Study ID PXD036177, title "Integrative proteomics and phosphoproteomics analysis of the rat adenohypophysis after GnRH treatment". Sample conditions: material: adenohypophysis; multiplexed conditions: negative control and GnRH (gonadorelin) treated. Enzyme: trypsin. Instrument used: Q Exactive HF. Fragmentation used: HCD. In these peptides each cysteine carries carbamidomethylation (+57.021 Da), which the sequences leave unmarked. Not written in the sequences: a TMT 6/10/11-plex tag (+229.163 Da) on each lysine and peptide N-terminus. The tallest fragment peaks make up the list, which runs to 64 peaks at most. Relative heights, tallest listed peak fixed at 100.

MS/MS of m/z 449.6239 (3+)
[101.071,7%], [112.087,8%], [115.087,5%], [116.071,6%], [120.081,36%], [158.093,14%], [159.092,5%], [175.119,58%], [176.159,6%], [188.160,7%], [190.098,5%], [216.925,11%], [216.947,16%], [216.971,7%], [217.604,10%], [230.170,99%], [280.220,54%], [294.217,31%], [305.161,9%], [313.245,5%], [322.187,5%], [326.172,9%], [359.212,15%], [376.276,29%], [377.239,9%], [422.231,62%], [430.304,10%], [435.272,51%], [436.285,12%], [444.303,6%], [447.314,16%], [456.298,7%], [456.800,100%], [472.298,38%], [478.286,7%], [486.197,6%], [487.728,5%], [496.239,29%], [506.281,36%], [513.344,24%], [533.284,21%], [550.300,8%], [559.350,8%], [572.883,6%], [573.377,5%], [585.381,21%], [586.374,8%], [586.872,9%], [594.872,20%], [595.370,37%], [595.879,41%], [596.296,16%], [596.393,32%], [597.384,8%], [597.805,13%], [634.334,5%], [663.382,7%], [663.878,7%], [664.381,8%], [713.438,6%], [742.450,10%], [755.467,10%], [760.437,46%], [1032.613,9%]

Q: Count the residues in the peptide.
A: The peptide has 7 residues.

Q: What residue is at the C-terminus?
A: Arginine, written R.

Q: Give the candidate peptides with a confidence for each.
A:
1. KPLDLFR (0.95)

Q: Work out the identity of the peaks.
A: 456.800 = b4(2+), 230.170 = whole tag, 175.119 = y1, 435.272 = y3, 760.437 = y6, 120.081 = immonium F, 294.217 = b1(2+), 513.344 = b5(2+), 158.093 = y1-17, 305.161 = y2-17, 326.172 = int(PLD), 586.872 = b6(2+), 112.087 = immonium R-17, 550.300 = y4, 663.382 = y5, 322.187 = y2

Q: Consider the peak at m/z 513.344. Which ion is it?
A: You are looking at b5(2+) at m/z 513.344, which corresponds to the first 5 residues (KPLDL), charge 2+.